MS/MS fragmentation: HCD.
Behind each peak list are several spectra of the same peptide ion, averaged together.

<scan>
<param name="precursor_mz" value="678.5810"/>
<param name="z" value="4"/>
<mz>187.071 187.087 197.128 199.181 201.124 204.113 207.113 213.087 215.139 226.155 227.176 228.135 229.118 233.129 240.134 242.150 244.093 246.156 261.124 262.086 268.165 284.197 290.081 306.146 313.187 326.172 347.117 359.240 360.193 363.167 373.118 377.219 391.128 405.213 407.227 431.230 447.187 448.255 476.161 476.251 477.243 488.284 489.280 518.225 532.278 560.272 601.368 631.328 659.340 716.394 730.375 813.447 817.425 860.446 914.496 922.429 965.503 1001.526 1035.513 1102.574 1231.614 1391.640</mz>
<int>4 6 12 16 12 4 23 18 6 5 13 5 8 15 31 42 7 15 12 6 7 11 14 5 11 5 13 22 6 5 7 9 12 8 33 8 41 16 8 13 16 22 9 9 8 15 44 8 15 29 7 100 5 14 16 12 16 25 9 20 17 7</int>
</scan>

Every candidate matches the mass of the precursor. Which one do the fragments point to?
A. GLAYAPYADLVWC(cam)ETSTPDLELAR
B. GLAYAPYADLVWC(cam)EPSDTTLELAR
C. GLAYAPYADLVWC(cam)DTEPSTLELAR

Option A, GLAYAPYADLVWC(cam)ETSTPDLELAR.

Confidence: confident
Explained peaks: 246.156 y2 +AR, 359.240 y3 +L, 488.284 y4 +E, 601.368 y5 +L, 716.394 y6 +D, 813.447 y7 +P, 407.227 y7++, 914.496 y8 +T, 1001.526 y9 +S, 1102.574 y10 +T, 1231.614 y11 +E, 1391.640 y12 +C(cam), 242.150 b3 +GLA, 405.213 b4 +Y, 476.251 b5 +A, 922.429 b9, 1035.513 b10 +L, 377.219 a4, 448.255 a5, 187.071 internal AD, 201.124 internal DL-CO, 213.087 internal PD, 229.118 internal DL, 233.129 internal PY-CO, 261.124 internal PY, 262.086 internal C(cam)E-CO, 290.081 internal C(cam)E, 306.146 internal AYA, 326.172 internal PDL, 347.117 internal WC(cam), 373.118 internal C(cam)ET-H2O, 391.128 internal C(cam)ET, 447.187 internal PYAD, 476.161 internal WC(cam)E, 560.272 internal PYADL, 659.340 internal PYADLV, 489.280 y4 M+1